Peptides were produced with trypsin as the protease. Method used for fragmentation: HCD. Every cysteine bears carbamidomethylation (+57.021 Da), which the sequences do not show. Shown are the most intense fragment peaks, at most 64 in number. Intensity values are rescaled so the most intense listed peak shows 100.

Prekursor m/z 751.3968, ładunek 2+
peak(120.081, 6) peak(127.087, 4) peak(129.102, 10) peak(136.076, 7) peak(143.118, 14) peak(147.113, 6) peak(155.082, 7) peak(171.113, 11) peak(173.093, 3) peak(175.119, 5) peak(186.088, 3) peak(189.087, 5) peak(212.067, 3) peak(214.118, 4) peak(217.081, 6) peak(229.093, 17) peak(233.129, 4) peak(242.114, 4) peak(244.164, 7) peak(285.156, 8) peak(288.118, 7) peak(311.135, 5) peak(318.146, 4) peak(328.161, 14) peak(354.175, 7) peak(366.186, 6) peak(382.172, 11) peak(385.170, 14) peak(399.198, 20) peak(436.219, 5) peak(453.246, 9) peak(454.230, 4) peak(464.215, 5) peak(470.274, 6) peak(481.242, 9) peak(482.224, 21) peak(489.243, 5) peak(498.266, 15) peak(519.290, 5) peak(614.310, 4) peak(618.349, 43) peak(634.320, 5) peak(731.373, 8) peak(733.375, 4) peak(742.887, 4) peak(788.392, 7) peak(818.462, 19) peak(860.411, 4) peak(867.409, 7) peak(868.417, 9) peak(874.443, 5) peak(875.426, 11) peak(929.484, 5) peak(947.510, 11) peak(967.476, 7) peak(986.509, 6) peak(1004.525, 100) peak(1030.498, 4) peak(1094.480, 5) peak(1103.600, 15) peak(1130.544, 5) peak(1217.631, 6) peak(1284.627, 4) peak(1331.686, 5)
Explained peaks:
147.113	y1
618.349	y6
818.462	y8
947.510	y9
1004.525	y10
1103.600	y11
1217.631	y12
1331.686	y13
171.113	b2
285.156	b3
399.198	b4
498.266	b5
129.102	y1-H2O
929.484	y9-H2O
986.509	y10-H2O
382.172	b4-NH3
481.242	b5-NH3
143.118	a2
470.274	a5
742.887	parent-NH3++
189.087	ST internal
214.118	VN internal
217.081	ES internal
229.093	NN internal
328.161	VNN internal
Rank 1: AVNNVGESLPSSTVK
Posterior probability: 99%
Calculated mass: 1500.7784 Da; Intensity explained: 61%; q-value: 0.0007; Precursor neutral mass: 1500.779 Da; Order not shown by the fragments: A1-V2, S8-L9, P10-V14